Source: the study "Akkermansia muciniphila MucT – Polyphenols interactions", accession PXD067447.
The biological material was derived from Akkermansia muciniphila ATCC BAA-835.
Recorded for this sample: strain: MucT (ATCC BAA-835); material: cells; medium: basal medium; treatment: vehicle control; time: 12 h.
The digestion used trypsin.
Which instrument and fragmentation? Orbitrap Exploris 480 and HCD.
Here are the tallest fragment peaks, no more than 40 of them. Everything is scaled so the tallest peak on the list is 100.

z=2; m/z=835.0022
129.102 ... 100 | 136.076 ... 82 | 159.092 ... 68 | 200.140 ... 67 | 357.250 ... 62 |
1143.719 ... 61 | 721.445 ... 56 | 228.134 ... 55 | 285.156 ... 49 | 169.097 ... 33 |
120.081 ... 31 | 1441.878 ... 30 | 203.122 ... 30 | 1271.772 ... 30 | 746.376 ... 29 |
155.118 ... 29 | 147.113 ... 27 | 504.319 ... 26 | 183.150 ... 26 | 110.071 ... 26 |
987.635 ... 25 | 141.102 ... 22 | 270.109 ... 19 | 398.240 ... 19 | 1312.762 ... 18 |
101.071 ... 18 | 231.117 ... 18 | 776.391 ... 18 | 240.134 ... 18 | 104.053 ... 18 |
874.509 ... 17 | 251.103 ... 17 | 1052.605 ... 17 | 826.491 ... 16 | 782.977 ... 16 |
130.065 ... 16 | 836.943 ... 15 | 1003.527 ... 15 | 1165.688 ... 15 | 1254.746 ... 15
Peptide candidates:
1. NIGLQGVLKEIFPIK, 90%
Modifications: none
Calculated monoisotopic mass: 1667.9974 Da
Bonds covered: 8 of 14
Taxon: Akkermansia muciniphila
Precursor neutral mass: 1667.990 Da
Order not fixed by the main ion series: N1-I2, G6-E10, P13-I14
Peak identities:
101.071  Q immonium
120.081  F immonium
129.102  y1-H2O
147.113  y1
200.140  a2
228.134  b2
285.156  b3
357.250  y3
398.240  b4
504.319  y4
721.445  y13^2
826.491  parent-NH3^2
1052.605  b10
1143.719  y10
1165.688  b11
1254.746  y11-NH3
1271.772  y11
1312.762  b12
1441.878  y13